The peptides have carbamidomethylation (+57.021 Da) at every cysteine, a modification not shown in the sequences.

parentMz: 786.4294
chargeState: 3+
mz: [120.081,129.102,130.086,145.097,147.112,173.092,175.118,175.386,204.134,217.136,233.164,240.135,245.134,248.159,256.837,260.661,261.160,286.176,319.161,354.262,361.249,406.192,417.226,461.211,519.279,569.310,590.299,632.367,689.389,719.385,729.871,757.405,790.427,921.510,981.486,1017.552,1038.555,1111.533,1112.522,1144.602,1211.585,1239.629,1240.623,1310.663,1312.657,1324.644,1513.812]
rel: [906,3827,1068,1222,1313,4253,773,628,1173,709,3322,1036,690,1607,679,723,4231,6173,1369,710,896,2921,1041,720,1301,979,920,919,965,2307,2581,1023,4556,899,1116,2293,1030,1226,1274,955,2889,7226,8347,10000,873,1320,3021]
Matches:
  TALMVAEKPSLAQNLASLLSN[+0.9840]GK [0.99]
Modified residues: deamidation on N21
Molecular formula: C102H177N27O34S
Share of listed intensity explained: 41%
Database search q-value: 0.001
From protein: DNA topoisomerase (LOC113499814, A0A7E5W654)
Taxon: Trichoplusia ni
Measured neutral mass: 2356.266 Da
Order not fixed by the main ion series: T1-A2, M4-V5, A6-K8, P9-Q13, N14-L15
Fragment annotation: y1-H2O 129.102 | y1-NH3 130.086 | a2 145.097 | y1 147.112 | b2 173.092 | y2 204.134 | b3 286.176 | y3 319.161 | y4 406.192 | y5 519.279 | b6-H2O 569.310 | y6 632.367 | y7 719.385 | y15 2+ 757.405 | y8 790.427 | y18 2+ 921.510 | y10 1017.552 | y15 1513.812

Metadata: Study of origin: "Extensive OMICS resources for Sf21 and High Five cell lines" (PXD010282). The study covers Spodoptera frugiperda and Trichoplusia ni. Sample conditions: strain: High Five; material: cells; extract: tryptic peptides, high pH reversed-phase prefractionated; method: MaxQuant Andromeda peak list, HCD FTMS. Proteins were cut into peptides with trypsin. Multiply charged fragments may be listed at their singly charged m/z, since the data were charge-deconvoluted.